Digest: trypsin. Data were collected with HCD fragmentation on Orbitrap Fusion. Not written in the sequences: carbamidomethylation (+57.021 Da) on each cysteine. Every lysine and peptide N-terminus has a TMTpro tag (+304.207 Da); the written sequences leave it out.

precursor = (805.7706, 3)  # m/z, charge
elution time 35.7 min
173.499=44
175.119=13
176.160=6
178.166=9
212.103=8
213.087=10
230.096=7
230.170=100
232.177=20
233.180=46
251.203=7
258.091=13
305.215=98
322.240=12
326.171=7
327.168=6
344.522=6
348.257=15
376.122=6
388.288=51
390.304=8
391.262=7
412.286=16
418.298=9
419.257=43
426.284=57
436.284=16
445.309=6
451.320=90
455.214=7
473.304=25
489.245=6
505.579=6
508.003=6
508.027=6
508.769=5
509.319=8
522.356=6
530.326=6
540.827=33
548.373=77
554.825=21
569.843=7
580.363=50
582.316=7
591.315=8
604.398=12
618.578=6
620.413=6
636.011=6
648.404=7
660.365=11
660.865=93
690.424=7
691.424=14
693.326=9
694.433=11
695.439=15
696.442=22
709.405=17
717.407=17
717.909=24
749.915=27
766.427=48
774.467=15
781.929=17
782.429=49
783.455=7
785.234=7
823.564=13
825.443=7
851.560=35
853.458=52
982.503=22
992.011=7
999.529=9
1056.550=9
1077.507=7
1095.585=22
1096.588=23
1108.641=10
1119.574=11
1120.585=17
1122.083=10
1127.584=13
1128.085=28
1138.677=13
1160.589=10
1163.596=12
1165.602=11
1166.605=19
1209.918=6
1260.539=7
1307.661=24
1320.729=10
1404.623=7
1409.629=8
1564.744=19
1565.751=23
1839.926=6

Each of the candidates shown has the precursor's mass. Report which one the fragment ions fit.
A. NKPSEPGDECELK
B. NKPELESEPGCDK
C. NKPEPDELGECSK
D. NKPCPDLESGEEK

D. Per candidate, the matched b and y ions number 8 for A, 5 for B, 6 for C and 19 for D.

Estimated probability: 0.99
Fragment ions: 451.320 y1 +K | 580.363 y2 +E | 709.405 y3 +E | 766.427 y4 +G | 853.458 y5 +S | 982.503 y6 +E | 1095.585 y7 +L | 1307.661 y9 +PD | 1564.744 y11 +PC | 419.257 b1 +N | 851.560 b2 +K | 426.284 b2 2+ | 1108.641 b4 +PC | 554.825 b4 2+ | 1320.729 b6 +PD | 660.865 b6 2+ | 717.407 b7 2+ +L | 781.929 b8 2+ +E | 825.443 b9 2+ +S | 391.262 a1 | 823.564 a2 | 326.171 int PDL | 455.214 int PDLE | 305.215 whole tag | 717.909 b7 2+ iso1 | 1096.588 y7 iso1 | 1565.751 y11 iso1